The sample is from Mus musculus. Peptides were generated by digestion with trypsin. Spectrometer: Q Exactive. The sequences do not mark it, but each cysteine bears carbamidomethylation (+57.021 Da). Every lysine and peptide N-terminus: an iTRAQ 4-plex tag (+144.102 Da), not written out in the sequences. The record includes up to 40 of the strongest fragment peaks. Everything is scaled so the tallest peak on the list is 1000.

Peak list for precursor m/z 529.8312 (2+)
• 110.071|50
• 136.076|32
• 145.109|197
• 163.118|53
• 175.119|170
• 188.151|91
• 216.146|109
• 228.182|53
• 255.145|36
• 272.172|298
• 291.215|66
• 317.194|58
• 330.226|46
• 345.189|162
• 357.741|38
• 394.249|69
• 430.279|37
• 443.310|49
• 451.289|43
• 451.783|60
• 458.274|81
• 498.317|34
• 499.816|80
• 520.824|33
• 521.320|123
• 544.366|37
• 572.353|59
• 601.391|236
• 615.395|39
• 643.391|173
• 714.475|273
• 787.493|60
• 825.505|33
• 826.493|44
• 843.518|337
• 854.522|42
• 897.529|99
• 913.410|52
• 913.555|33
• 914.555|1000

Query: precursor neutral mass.
Multiplying (m/z − 1.00728) by 2 gives a neutral mass of 1057.648 Da.

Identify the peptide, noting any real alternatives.
AELGKPR
Confidence: high

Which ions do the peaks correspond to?
843.52: y6, 272.17: y2, 714.48: y5, 601.39: y4, 145.11: intact tag, 175.12: y1, 345.19: b2, 521.32: p-NH3++, 216.15: b1, 188.15: a1, 458.27: b3, 394.25: b5++, 787.49: b5, 572.35: internal ELGK, 317.19: a2, 443.31: internal LGK, 330.23: internal GK, 826.49: y6-NH3, 357.74: y5++, 430.28: a3, 544.37: y3, 255.15: y2-NH3, 520.82: p-H2O++, 825.51: y6-H2O

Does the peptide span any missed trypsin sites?
Zero missed sites.

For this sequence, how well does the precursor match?
The calculated m/z comes out at 529.8317, for an error of -0.9 ppm.

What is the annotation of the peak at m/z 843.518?
m/z: 843.518 | Ion: y6 | Description: the last 6 residues (ELGKPR), charge 1+